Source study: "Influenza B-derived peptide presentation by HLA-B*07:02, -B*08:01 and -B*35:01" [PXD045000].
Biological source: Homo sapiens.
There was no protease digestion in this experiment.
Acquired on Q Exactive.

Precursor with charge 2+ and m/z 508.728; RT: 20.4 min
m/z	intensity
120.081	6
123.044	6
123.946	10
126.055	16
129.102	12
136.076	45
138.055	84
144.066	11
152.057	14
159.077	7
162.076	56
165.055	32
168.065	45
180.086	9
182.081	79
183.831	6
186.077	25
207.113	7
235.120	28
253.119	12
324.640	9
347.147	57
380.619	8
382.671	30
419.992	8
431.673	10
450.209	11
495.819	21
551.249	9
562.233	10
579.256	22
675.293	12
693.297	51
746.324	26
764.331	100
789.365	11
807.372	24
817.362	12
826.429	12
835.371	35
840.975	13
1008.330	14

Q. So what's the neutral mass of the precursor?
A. Neutral mass: 1015.441 Da; formula: (m/z − 1.00728) × 2.

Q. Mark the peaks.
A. 182.081: y1 | 253.119: y2 | 235.120: b2 | 450.209: b4 | 579.256: b5 | 693.297: b6 | 347.147: b6++ | 764.331: b7 | 382.671: b7++ | 835.371: b8 | 562.233: b5-NH3 | 675.293: b6-H2O | 746.324: b7-H2O | 817.362: b8-H2O | 807.372: a8 | 136.076: immonium Y

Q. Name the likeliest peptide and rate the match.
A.
#1 HPSQENAAY - confident, 99%

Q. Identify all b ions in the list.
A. b2, b4, b5, b6, b7 and b8.

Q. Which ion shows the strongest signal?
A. m/z 764.331 is b7: the first 7 residues (HPSQENA), charge 1+.

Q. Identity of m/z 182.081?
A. m/z 182.081 is identified as y1, representing the last residue (Y), charge 1+.

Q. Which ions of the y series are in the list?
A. y1 and y2.